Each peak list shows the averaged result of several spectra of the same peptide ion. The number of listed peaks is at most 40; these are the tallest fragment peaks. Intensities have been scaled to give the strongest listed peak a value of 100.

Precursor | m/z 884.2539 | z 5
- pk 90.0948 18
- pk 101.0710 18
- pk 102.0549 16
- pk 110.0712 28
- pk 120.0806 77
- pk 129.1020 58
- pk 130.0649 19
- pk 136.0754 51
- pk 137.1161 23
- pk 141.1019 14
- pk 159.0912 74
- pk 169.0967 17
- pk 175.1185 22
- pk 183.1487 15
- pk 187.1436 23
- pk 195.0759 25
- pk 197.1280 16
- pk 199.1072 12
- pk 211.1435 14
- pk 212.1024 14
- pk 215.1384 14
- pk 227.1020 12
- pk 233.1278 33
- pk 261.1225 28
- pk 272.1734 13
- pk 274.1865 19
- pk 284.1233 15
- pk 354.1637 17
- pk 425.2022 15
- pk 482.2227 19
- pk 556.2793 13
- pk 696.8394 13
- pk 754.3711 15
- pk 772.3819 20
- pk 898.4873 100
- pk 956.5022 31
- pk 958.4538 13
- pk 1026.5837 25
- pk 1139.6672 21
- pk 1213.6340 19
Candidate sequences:
- TGEQTAALWIAPYIDNQDVYHQPSSVFFVIKPSAWGKPR	60%
Annotated peaks:
- pk 90.0948 18 none
- pk 101.0710 18 imm. Q
- pk 102.0549 16 imm. E
- pk 110.0712 28 imm. H
- pk 120.0806 77 imm. F
- pk 129.1020 58 none
- pk 130.0649 19 none
- pk 136.0754 51 imm. Y
- pk 137.1161 23 none
- pk 141.1019 14 internal-AP-CO
- pk 159.0912 74 imm. W
- pk 169.0967 17 internal-AP
- pk 175.1185 22 y1
- pk 183.1487 15 none
- pk 187.1436 23 none
- pk 195.0759 25 none
- pk 197.1280 16 none
- pk 199.1072 12 none
- pk 211.1435 14 none
- pk 212.1024 14 none
- pk 215.1384 14 none
- pk 227.1020 12 none
- pk 233.1278 33 internal-PY-CO
- pk 261.1225 28 internal-PY
- pk 272.1734 13 y2
- pk 274.1865 19 none
- pk 284.1233 15 none
- pk 354.1637 17 none
- pk 425.2022 15 none
- pk 482.2227 19 none
- pk 556.2793 13 none
- pk 696.8394 13 none
- pk 754.3711 15 b8-H2O
- pk 772.3819 20 b8
- pk 898.4873 100 y8
- pk 956.5022 31 none
- pk 958.4538 13 b9
- pk 1026.5837 25 y9
- pk 1139.6672 21 y10
- pk 1213.6340 19 none

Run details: Biological source: Escherichia coli. Fragmentation mode: HCD.